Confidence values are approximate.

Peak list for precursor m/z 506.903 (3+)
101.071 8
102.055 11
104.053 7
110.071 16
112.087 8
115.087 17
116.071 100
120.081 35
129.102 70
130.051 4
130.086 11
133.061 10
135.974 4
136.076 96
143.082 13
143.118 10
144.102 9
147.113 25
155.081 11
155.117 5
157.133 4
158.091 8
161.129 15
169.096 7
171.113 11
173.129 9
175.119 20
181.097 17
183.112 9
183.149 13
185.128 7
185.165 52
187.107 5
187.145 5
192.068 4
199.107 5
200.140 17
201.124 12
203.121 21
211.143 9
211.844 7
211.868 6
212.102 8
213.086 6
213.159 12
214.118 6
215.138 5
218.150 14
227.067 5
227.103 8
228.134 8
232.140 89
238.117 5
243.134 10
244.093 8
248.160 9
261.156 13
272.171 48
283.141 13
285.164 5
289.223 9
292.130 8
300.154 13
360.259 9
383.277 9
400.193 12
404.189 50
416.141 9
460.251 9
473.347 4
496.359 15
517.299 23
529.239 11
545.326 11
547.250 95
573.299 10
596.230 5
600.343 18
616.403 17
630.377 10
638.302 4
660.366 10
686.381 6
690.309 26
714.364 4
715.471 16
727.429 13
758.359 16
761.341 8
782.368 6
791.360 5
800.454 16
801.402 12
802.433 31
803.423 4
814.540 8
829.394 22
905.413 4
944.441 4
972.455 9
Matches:
* DQRFPDAEDGGVGR (fairly high, 90%)
Mods: none | Formula: C62H95N21O24 | Matched intensity: 13% | Cleavages seen: 4 of 13 | Protein: Alpha,alpha-phosphotrehalase (treC, A0AC62A286) | Measured neutral mass: 1517.687 Da | Order not shown by the fragments: D1-Q2, F4-V12
Fragment matches: y2 at 232.140 | imm(F) at 120.081 | y1 at 175.119 | b3 at 400.193 | imm(E) at 102.055 | imm(Q) at 101.071 | b2 at 244.093 | y1-NH3 at 158.091 | imm(R-NH3) at 112.087 | b2-NH3 at 227.067 | y12++ at 638.302

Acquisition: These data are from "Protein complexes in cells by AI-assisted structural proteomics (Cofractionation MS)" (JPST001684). This one is from Bacillus subtilis subsp. subtilis str. 168. Sample conditions: strain: 168. Digestion: trypsin. Measurements were performed with Q Exactive as the instrument.